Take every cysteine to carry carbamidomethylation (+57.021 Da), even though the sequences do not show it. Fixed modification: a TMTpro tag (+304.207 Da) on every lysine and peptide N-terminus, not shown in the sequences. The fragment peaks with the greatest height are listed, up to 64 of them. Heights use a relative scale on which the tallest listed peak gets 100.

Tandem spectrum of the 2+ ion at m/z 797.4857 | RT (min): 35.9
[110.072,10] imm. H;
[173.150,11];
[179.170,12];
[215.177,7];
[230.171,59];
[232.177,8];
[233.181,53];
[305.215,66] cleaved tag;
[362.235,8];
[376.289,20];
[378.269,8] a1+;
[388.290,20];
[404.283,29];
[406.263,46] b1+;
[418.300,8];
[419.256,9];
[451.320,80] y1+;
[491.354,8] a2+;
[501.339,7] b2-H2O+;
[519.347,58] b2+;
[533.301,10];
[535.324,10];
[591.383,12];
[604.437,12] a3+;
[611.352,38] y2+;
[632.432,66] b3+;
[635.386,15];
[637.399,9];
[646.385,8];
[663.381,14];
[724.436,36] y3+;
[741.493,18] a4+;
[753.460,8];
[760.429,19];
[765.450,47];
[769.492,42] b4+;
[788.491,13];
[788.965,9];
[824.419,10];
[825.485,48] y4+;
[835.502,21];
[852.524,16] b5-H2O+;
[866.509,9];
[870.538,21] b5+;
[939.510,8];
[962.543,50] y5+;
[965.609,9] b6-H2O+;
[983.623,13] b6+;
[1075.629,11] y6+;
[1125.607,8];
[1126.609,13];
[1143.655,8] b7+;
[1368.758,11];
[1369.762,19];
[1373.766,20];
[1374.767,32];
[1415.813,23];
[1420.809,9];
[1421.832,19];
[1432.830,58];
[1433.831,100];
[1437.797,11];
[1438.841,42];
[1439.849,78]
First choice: TLLHTLCK
Confidence in the match: firm
Close rivals: none close
PTMs: only the fixed ones
Formula: C59[13C]14H126N14[15N]4O18S
Theoretical neutral mass: 1592.9569 Da
Mass error: -0.1 ppm
Explained intensity: 42%
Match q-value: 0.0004
Protein: Cytoskeleton-associated protein 5 (CKAP5, Q14008)
Species: Homo sapiens
Observed mass: 1592.957 Da
Residues the ladder does not order: none

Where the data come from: Biological source: Homo sapiens. Sample conditions: material: cells; health: childhood B cell precursor acute lymphoblastic leukemia; extract: soluble protein after heat treatment; fraction: 56. Protease used: trypsin. Which instrument and fragmentation? Q Exactive HF and HCD.